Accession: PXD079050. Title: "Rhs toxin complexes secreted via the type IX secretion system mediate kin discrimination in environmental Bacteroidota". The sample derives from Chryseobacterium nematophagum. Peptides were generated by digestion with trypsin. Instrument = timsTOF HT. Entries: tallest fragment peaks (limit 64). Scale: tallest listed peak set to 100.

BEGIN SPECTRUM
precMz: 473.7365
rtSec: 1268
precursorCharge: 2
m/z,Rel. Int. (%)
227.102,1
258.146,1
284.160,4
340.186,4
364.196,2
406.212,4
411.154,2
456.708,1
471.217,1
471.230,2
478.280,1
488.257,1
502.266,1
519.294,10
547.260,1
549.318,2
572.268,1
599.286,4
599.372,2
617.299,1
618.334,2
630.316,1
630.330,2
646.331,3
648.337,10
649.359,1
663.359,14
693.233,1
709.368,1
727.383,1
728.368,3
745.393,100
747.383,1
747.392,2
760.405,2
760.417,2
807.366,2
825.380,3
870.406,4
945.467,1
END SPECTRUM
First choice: SNPELMQK, 99%
PTMs: none
Molecular formula: C39H67N11O14S
Backbone bonds with an ion: 4 of 7
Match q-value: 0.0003
Order not shown by the fragments: S1-N2, M6-K8
Annotation:
406.21,y3
519.29,y4
648.34,y5
745.39,y6
258.15,y2-17
502.27,y4-17
630.33,y5-18
727.38,y6-18
728.37,y6-17
364.20,y6-18^2
411.15,b4-17
227.10,internal PE
340.19,internal PEL
471.23,internal PELM
599.29,internal PELMQ